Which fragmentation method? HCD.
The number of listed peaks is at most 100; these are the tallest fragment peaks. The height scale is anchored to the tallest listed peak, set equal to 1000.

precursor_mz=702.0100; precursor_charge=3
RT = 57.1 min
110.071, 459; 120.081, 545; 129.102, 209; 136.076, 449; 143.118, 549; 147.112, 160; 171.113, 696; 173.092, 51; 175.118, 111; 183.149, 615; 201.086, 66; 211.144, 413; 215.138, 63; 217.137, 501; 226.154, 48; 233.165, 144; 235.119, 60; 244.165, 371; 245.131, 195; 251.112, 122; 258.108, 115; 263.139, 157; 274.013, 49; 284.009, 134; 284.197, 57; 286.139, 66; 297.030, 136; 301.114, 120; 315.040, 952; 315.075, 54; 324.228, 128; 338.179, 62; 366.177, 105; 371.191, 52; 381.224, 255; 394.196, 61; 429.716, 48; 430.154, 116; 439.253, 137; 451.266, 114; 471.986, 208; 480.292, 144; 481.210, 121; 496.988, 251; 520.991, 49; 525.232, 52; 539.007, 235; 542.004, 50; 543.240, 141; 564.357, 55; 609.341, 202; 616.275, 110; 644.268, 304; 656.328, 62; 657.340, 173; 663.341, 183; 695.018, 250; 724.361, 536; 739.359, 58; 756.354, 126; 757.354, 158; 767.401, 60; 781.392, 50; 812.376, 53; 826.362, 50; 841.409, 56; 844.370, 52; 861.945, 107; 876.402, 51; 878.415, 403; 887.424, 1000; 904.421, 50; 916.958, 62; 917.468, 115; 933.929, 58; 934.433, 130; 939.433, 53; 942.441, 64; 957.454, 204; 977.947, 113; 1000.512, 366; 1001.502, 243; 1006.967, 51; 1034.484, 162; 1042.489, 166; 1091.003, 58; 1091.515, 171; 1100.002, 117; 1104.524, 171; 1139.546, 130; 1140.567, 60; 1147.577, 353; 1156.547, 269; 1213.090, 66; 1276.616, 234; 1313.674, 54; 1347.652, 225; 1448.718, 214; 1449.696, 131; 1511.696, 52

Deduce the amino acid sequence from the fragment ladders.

With m/z 702.0100 and charge 3+, the precursor has a neutral mass of 2103.008 Da.

y ladder (C-terminus first), start = water + proton (19.018):
y1 147.112: +128.094 = K
y2 244.165: +97.053 = P
y3 381.224: +137.059 = H
y4 480.292: +99.068 = V
y5 609.341: +129.049 = E
y6 724.361: +115.020 = D
y7 887.424: +163.063 = Y
y8 1000.512: +113.088 = L/I
y9 1147.577: +147.065 = F
y10 1276.616: +129.039 = E
y11 1347.652: +71.036 = A
y12 1448.718: +101.066 = T
What is left from the last y ion to MH+: 655.30 = an unassigned stretch

b ions: N-terminus first, starting mass one proton (1.007):
b2 171.113: +170.106 = tentatively A + V, or G + L/I, order unknown
b3 286.139: +115.026 = D
b ion 543.240: +257.101 = tentatively A + W, or C(+57.02) + P, or E + Q, order unknown
b ion 656.328: +113.088 = L/I
b ion 957.454: +301.126 = tentatively D + W, order unknown
b ion 1104.524: +147.070 = F

What the steps support is (170.106 Da)D(257.101 Da)LTAEFLYDEVHPK; they leave the rest open. I and L are not distinguished.

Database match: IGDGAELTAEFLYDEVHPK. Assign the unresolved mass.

170.106 Da is IG, whose residues add up to 170.106.
257.101 Da is GAE, whose residues add up to 257.101.
Its calculated mass is 2103.016 Da, and the precursor gives 2103.008.

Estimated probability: 0.99
Fragment ions: 887.424 is y(7) | 171.113 is b(2) | 143.118 is a(2) | 120.081 is imm F | 724.361 is y(6) | 110.071 is imm H | 136.076 is imm Y | 244.165 is y(2) | 1000.512 is y(8) | 1147.577 is y(9) | 381.224 is y(3) | 1276.616 is y(10) | 1347.652 is y(11) | 1448.718 is y(12) | 129.102 is y(1)-18 | 957.454 is b(10) | 609.341 is y(5) | 1104.524 is b(11) | 147.112 is y(1) | 480.292 is y(4) | 543.240 is b(6) | 301.114 is GDGA internal | 258.108 is GAE internal | 366.177 is EVH internal | 286.139 is b(3) | 201.086 is AE internal | 215.138 is LT internal | 656.328 is b(7) | 235.119 is HP internal | 739.359 is b(8)-18 | 939.433 is b(10)-18 | 525.232 is b(6)-18 | 371.191 is GAEL internal | 173.092 is TA internal | 781.392 is y(13)^2 | 226.154 is y(2)-18